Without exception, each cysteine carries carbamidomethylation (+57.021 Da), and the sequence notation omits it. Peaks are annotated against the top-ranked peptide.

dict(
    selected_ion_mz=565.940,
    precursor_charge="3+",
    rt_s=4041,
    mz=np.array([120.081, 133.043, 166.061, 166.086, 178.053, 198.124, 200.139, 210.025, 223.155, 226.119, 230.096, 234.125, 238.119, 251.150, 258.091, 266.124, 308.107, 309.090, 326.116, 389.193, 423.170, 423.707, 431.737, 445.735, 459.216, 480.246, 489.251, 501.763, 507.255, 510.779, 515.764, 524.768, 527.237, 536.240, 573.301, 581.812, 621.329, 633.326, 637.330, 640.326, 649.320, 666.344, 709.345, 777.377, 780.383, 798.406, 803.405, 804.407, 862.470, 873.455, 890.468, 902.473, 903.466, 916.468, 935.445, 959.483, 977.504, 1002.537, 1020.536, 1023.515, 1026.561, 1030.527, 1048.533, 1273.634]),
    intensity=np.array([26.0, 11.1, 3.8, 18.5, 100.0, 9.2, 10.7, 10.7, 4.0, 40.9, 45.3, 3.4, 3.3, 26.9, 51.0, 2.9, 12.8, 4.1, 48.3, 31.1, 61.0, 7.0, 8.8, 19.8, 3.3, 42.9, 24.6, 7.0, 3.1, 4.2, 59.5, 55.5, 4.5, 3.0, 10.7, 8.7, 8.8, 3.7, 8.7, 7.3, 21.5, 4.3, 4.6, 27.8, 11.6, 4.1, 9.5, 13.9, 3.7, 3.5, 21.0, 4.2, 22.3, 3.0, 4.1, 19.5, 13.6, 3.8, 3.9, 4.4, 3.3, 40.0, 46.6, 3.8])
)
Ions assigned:
y1+ +F: 166.09
y2+ +C: 326.12
y3+ +P: 423.17
b2+ +LH: 251.15
b5+ +NFH: 649.32
b6+ +Q: 777.38
b6++: 389.19
b7+ +L: 890.47
b7++: 445.74
b8++ +S: 489.25
b9+ +A: 1048.53
b9++: 524.77
b10++ +P: 573.30
b11+ +Q: 1273.63
b11++: 637.33
y2-H2O+: 308.11
b8-H2O+: 959.48
b8-H2O++: 480.25
b9-H2O+: 1030.53
b9-H2O++: 515.76
a2+: 223.16
a5+: 621.33
a7+: 862.47
a9+: 1020.54
internal PQ-CO: 198.12
internal PQ: 226.12
internal PC-CO: 230.10
internal PC: 258.09
internal HQ: 266.12
internal NFHQ: 527.24
internal HNFH: 536.24
immonium F: 120.08
immonium C(cam): 133.04
Assignment: LHNFHQLSAPQPCF - 0.99
Elemental formula: C77H110N22O20S; Calculated mass: 1694.7987 Da; Residues the ladder does not order: L1-H2, N3-H5

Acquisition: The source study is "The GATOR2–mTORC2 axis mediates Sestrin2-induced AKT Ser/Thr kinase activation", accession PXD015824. The sample was obtained from Homo sapiens. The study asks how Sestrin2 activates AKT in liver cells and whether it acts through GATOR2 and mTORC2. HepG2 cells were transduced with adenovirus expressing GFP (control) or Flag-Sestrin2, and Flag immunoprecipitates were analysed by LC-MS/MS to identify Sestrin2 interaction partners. Sample conditions: strain: HepG2; material: cell lysate; extract: anti-Flag pull-down; time: 24 h after adenovirus. Protein digestion was performed with trypsin. Instrument and fragmentation method: Orbitrap Fusion, HCD.